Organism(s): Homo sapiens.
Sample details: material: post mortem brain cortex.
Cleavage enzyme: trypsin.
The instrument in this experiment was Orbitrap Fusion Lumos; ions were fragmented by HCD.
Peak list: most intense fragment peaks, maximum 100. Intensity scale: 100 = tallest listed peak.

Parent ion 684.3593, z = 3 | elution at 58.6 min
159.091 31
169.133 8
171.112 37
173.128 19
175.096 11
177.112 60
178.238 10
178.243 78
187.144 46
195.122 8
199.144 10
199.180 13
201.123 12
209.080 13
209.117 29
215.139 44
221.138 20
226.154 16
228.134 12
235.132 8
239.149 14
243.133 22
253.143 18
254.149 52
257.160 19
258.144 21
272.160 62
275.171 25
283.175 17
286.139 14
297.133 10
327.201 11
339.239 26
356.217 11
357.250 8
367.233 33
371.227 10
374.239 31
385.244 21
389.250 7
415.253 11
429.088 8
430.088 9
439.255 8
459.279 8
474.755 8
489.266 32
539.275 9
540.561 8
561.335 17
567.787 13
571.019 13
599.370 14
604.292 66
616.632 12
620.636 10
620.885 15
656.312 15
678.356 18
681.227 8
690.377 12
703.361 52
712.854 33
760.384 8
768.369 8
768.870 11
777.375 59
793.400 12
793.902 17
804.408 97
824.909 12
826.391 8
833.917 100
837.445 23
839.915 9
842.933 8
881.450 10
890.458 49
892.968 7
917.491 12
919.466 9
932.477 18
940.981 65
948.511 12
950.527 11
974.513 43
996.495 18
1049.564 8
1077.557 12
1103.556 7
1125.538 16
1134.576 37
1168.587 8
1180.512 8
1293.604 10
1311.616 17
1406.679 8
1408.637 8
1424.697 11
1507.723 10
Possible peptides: {"GLTLIELWEGLTVDDVQK with a sodium ion in place of a proton (+21.982 Da); the site is not settled": 0.90}
Source protein: Succinyl-CoA:3-ketoacid coenzyme A transferase 1, mitochondrial (OXCT1, P55809)
Precursor neutral mass: 2050.056 Da
Annotated peaks: 833.917: y14++ | 804.408: y7 | 604.292: y5 | 940.981: y16++ | 272.160: b3 | 777.375: y13++ | 703.361: y6 | 254.149: b3-H2O | 890.458: y15++ | 187.144: internal-LT-CO | 215.139: internal-LT | 974.513: y9 | 1134.576: b10 | 171.112: b2 | 712.854: y12++ | 367.233: b4-H2O | 489.266: y4 | 374.239: y3 | 159.091: W immonium | 275.171: y2 | 243.133: internal-IE | 258.144: y2-NH3 | 385.244: b4 | 257.160: y2-H2O | 173.128: internal-TV-CO | 678.356: precursor-H2O+++ | 932.477: y16-NH3++ | 1311.616: y11 | 1125.538: y10 | 656.312: y11++ | 1077.557: b9 | 917.491: y8 | 201.123: internal-TV | 824.909: y14-H2O++ | 228.134: internal-VQ | 1424.697: y12 | 768.870: y13-H2O++ isotope | 356.217: internal-LIE | 881.450: y15-H2O++ | 371.227: internal-GLTV | 1293.604: y11-H2O | 1049.564: a9 | 357.250: a4 | 1406.679: y12-H2O | 768.369: y13-H2O++